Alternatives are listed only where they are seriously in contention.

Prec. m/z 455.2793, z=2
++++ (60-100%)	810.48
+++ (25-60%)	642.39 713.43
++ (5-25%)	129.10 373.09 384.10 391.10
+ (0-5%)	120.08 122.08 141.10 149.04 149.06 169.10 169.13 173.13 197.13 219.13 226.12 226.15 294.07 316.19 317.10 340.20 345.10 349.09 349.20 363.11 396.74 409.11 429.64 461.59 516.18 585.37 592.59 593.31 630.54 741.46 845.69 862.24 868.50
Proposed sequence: VPAGLPRSL
Confidence: firm, 99%
Mods: none
Precursor mass error: -0.3 ppm
Intensity explained: 66%
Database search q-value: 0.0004
From protein: Podocan (PODN, Q7Z5L7)
Taxon: Homo sapiens
Neutral mass: 908.544 Da
Residues whose order the peaks leave open: L5-R7, S8-L9
Assignments: 810.48 -> y8, 713.43 -> y7, 642.39 -> y6, 169.10 -> int PA, 169.13 -> a2, 197.13 -> b2, 141.10 -> int PA-CO, 585.37 -> y5, 226.12 -> int PAG, 396.74 -> y8-H2O^2+, 219.13 -> y2

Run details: The sample was taken from Homo sapiens. No protease digestion was performed before the peptides were measured. Instrument: Orbitrap Fusion Lumos.